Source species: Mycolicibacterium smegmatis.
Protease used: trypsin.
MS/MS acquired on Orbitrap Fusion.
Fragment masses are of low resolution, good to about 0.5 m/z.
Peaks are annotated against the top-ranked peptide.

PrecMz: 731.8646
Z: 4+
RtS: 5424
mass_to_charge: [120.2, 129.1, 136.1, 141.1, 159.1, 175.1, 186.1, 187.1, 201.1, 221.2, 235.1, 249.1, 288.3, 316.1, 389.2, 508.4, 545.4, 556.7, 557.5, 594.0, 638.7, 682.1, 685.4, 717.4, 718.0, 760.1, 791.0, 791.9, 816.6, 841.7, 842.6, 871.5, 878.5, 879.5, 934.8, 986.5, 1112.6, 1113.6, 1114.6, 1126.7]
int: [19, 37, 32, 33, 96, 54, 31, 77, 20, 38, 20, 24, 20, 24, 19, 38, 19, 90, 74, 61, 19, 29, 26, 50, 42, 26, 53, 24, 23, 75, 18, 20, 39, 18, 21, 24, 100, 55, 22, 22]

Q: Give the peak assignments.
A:
y1 +R	175.1
y4 +ELK	545.4
y6 +FW	878.5
y7++ +H	508.4
y8 +P	1112.6
y8++	556.7
y9++ +Y	638.7
y10++ +S	682.1
y11++ +A	717.4
y12++ +F	791.0
y13++ +T	841.7
y15++ +SV	934.8
b2 +GE	187.1
b3 +E	316.1
b7	685.4
b8 +W	871.5
b9 +D	986.5
b16-H2O++	816.6
immonium F	120.2
immonium Y	136.1
immonium W	159.1
y6 M+1	879.5
y8 M+1	1113.6

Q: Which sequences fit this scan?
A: GEEAGKLWDASVTFASYPHFWELKR (near certain, 99%)

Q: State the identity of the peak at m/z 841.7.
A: At m/z 841.7: y13++, corresponding to the last 13 residues (TFASYPHFWELKR), charge 2+.